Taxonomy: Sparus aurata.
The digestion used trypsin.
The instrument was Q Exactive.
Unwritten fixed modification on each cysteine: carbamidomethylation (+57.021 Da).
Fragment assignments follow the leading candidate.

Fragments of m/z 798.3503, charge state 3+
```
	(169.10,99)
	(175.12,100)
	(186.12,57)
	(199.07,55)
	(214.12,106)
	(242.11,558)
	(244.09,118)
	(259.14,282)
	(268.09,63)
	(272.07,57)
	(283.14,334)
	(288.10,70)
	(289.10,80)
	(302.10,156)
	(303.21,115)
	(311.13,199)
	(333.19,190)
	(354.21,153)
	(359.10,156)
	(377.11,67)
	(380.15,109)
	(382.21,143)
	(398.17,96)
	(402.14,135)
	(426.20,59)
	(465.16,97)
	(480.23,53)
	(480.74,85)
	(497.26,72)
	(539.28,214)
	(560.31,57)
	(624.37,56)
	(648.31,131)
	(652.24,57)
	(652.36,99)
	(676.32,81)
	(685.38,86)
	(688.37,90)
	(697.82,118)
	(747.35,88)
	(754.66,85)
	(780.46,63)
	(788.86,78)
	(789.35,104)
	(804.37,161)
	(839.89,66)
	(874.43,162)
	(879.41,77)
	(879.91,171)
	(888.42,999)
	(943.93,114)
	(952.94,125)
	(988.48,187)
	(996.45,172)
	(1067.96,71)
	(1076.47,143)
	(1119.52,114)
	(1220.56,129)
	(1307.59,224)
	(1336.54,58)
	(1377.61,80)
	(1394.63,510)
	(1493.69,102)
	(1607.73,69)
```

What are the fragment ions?
  169.10 int PA
  214.12 a(2)
  242.11 b(2)
  283.14 int PAN
  289.10 int QC
  303.21 y(2)
  359.10 int CSE-H2O
  377.11 int CSE
  382.21 int PANV
  402.14 b(3)
  560.31 y(4)
  688.37 y(5)
  697.82 y(12)++
  747.35 y(13)++
  804.37 y(14)++
  839.89 y(15)++
  874.43 y(7)
  879.41 y(16)-H2O++
  879.91 y(16)-NH3++
  888.42 y(16)++
  943.93 y(17)-H2O++
  952.94 y(17)++
  988.48 y(8)
  996.45 y(18)++
  1067.96 y(19)-NH3++
  1076.47 y(19)++
  1119.52 y(9)
  1220.56 y(10)
  1307.59 y(11)
  1377.61 y(12)-NH3
  1394.63 y(12)
  1493.69 y(13)
  1607.73 y(14)

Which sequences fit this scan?
(ac)-AQCSEPANVSSTMNGEQQERK (high, 99%)